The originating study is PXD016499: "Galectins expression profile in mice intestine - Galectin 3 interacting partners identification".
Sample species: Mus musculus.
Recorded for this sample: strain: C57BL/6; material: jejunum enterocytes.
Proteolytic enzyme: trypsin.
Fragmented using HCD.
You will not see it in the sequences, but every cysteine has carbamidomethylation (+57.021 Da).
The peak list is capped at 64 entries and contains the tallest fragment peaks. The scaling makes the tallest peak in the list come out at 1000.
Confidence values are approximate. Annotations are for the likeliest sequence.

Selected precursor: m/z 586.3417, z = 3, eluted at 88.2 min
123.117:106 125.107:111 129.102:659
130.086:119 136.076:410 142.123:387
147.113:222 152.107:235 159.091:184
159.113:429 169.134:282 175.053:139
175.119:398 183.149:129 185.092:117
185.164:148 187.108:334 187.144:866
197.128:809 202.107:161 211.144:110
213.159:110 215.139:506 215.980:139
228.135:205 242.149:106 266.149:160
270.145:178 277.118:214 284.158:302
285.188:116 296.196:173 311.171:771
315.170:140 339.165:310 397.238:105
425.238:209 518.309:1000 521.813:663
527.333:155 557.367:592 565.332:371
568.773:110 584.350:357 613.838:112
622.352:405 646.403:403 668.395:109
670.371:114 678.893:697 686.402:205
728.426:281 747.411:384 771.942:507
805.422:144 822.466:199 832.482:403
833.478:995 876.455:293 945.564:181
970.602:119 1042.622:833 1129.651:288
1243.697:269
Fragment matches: 175.119 y1; 518.309 y4; 646.403 y5; 832.482 y6; 945.564 y7; 1042.622 y8; 521.813 y8^2+; 1129.651 y9; 565.332 y9^2+; 1243.697 y10; 622.352 y10^2+; 678.893 y11^2+; 728.426 y12^2+; 771.942 y13^2+; 822.466 y14^2+; 215.139 b2; 613.838 y10-NH3^2+; 197.128 b2-H2O; 284.158 b3-H2O; 187.144 a2; 159.113 int SV-CO; 183.149 int PL-CO; 185.092 int SP; 185.164 int VL-CO; 187.108 int SV; 211.144 int PL; 213.159 int VL; 228.135 int LN; 159.091 immonium W
Proposed peptide: LTSVLNSPLWKPVFR
P(correct): 99%
Mods: none
Share of listed intensity explained: 55%
Bonds covered: 12 of 14
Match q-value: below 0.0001
Organism: Mus musculus
Stretches of unproven order: P12-F14